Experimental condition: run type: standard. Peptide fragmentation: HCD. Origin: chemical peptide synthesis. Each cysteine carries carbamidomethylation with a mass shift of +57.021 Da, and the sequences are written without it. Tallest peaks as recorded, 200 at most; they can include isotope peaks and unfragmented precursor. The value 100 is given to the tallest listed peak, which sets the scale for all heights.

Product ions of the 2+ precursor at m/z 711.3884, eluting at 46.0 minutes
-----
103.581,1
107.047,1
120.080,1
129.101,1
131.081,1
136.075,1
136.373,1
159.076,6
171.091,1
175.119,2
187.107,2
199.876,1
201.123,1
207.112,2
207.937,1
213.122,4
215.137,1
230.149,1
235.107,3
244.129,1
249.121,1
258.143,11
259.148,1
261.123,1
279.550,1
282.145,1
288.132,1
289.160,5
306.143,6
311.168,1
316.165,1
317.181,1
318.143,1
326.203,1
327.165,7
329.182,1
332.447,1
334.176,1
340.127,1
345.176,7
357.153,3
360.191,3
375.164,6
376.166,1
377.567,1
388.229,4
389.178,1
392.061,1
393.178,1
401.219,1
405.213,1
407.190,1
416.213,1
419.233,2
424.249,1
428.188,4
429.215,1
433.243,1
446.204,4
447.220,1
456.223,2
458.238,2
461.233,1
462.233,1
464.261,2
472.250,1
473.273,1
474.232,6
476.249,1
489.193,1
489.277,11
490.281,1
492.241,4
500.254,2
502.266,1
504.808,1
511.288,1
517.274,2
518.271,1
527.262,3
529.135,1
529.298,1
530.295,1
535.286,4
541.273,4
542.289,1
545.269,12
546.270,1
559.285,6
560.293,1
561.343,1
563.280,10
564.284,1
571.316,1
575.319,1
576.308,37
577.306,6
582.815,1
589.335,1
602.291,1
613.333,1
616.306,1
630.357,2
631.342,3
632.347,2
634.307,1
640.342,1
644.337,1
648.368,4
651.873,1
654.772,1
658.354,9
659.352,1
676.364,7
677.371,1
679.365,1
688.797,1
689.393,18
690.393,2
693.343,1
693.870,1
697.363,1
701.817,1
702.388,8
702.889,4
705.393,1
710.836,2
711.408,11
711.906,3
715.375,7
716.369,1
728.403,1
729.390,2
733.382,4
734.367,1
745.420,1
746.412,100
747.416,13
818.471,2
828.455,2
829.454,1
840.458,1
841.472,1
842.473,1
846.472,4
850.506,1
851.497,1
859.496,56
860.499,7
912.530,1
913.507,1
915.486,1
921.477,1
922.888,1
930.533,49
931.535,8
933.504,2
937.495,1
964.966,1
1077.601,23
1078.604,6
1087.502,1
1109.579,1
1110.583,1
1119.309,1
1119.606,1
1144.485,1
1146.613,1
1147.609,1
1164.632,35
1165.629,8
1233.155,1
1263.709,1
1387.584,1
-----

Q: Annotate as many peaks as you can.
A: 175.119 y1; 289.160 y2; 388.229 y3; 489.277 y4; 576.308 y5; 689.393 y6; 746.412 y7; 859.496 y8; 930.533 y9; 1077.601 y10; 1164.632 y11; 582.815 y11^2; 1263.709 y12; 159.076 b2; 258.143 b3; 345.176 b4; 492.241 b5; 563.280 b6; 676.364 b7; 733.382 b8; 846.472 b9; 933.504 b10; 472.250 y4-NH3; 559.285 y5-NH3; 728.403 y7-H2O; 729.390 y7-NH3; 912.530 y9-H2O; 913.507 y9-NH3; 1146.613 y11-H2O; 327.165 b4-H2O; 474.232 b5-H2O; 545.269 b6-H2O; 658.354 b7-H2O; 715.375 b8-H2O; 828.455 b9-H2O; 915.486 b10-H2O; 131.081 a2; 230.149 a3; 317.181 a4; 535.286 a6; 648.368 a7; 705.393 a8; 818.471 a9; 702.388 precursor-H2O^2; 187.107 int VS; 201.123 int IS; 207.112 int SF-CO; 235.107 int SF; 244.129 int GVS; 288.132 int SFA-H2O; 306.143 int SFA; 316.165 int VSF-H2O; 334.176 int VSF; 405.213 int VSFA; 120.080 immonium F; 259.148 b3 isotope; 490.281 y4 isotope; 546.270 b6-H2O isotope; 564.284 b6 isotope; 577.306 y5 isotope; 659.352 b7-H2O isotope; 677.371 b7 isotope; 690.393 y6 isotope; 702.889 precursor-H2O^2 isotope; 747.416 y7 isotope; 829.454 b9-H2O isotope; 860.499 y8 isotope; 931.535 y9 isotope; 1078.604 y10 isotope; 1147.609 y11-H2O isotope; 1165.629 y11 isotope

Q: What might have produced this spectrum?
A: TGVSFALGISTVNR (confidence 0.99)

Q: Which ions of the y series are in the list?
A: y1, y2, y3, y4, y5, y6, y7, y8, y9, y10, y11 and y12.